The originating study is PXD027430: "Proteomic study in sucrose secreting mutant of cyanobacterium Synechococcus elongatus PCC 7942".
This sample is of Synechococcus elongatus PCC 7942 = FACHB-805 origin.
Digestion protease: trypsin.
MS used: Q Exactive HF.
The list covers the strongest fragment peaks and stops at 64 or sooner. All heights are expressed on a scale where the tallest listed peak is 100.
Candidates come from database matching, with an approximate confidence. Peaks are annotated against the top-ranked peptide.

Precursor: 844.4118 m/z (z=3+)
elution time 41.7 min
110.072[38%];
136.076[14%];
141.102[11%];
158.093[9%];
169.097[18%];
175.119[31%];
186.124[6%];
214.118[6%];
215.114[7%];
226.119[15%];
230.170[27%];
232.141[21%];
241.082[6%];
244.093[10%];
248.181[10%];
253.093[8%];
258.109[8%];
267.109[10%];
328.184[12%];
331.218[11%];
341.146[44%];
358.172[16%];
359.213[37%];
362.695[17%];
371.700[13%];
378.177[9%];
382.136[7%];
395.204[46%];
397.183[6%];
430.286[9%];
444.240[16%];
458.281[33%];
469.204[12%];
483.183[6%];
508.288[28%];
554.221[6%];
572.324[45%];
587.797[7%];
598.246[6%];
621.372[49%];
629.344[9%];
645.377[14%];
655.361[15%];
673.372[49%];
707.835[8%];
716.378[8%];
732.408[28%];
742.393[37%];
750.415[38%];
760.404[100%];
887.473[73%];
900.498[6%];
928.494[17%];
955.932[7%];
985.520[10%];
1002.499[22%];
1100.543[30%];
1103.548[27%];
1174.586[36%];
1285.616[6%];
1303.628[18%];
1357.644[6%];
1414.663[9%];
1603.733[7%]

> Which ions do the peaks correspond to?
Imm-H: 110.07
Imm-Y: 136.08
internal PA-CO: 141.10
y1-NH3: 158.09
internal PA: 169.10
y1: 175.12
internal VN-CO: 186.12
internal VN: 214.12
y2-NH3: 215.11
internal PAG: 226.12
cleaved tag: 230.17
y2: 232.14
internal DQ: 244.09
internal DH: 253.09
internal QE: 258.11
internal HE: 267.11
a1: 331.22
internal PAGD: 341.15
b1: 359.21
y3-NH3: 378.18
internal DHE: 382.14
y3: 395.20
a2: 430.29
y7++: 444.24
b2: 458.28
internal PAGDQ: 469.20
internal TDHE: 483.18
y4: 508.29
b3: 572.32
y10++: 587.80
internal PAGDQE: 598.25
y5: 621.37
a4: 645.38
b4-H2O: 655.36
b4: 673.37
y12-NH3++: 707.84
y6-H2O: 732.41
b5-H2O: 742.39
y6: 750.42
b5: 760.40
y7: 887.47
a7: 900.50
b7: 928.49
b16++: 955.93
b8: 985.52
y8: 1002.50
b9: 1100.54
y9: 1103.55
y10: 1174.59
y11-H2O: 1285.62
y11: 1303.63
b11: 1357.64
y12-NH3: 1414.66
y14: 1603.73

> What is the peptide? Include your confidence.
(tmt)-EVNTSPAGDQEATDHELIYGR 99%

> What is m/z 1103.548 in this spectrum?
m/z 1103.548 corresponds to y9, i.e. the last 9 residues (TDHELIYGR), charge 1+.